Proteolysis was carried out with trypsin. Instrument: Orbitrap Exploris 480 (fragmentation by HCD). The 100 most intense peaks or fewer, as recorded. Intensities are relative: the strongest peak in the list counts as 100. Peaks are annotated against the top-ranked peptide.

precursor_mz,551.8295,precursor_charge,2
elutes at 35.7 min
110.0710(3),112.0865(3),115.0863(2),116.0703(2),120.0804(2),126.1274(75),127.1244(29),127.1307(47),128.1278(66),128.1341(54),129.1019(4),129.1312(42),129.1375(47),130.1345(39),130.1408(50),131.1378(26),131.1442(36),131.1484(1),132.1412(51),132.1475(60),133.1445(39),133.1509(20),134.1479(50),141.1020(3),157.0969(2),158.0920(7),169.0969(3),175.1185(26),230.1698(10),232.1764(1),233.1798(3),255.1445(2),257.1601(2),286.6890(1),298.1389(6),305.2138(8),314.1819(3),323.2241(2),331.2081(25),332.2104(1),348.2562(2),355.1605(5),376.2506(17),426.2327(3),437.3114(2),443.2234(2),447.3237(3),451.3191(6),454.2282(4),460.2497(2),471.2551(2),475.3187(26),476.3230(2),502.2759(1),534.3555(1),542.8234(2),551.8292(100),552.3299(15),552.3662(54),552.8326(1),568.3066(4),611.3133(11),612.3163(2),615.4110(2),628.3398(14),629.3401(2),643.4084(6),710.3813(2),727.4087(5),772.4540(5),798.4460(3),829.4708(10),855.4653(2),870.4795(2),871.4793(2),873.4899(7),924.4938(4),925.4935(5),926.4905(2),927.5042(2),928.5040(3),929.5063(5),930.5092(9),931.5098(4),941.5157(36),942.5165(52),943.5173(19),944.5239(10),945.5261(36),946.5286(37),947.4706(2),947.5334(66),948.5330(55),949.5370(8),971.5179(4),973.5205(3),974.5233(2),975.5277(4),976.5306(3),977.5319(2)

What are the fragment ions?
y1 +R	175.1185
y3 +GV	331.2081
y4 +E	460.2497
y6 +PA	628.3398
y7 +V	727.4087
b1 +[+304.2071]-A	376.2506
b2 +V	475.3187
b4 +PA	643.4084
b5 +E	772.4540
b6 +G	829.4708
y1-NH3	158.0920
y2-NH3	257.1601
y3-NH3	314.1819
y4-NH3	443.2234
y6-NH3	611.3133
y7-NH3	710.3813
a1	348.2562
a2	447.3237
a4	615.4110
parent-H2O^2+	542.8234
parent^2+	551.8292
int PAE	298.1389
int PAEG	355.1605
int PAEGV	454.2282
immonium R-NH3	112.0865
cleaved tag	305.2138
tag reporter	126.1274
tag reporter	127.1244
tag reporter	127.1307
tag reporter	128.1278
tag reporter	128.1341
tag reporter	129.1312
tag reporter	129.1375
tag reporter	130.1345
tag reporter	130.1408
tag reporter	131.1378
tag reporter	131.1442
tag reporter	131.1484
tag reporter	132.1412
tag reporter	132.1475
tag reporter	133.1445
tag reporter	133.1509
tag reporter	134.1479
y3 iso1	332.2104
b2 iso1	476.3230
parent^2+ iso1	552.3299
parent^2+ iso2	552.8326
y6-NH3 iso1	612.3163
y6 iso1	629.3401

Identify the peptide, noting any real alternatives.
[+304.2071]-AVPAEGVR
Reliability: 99%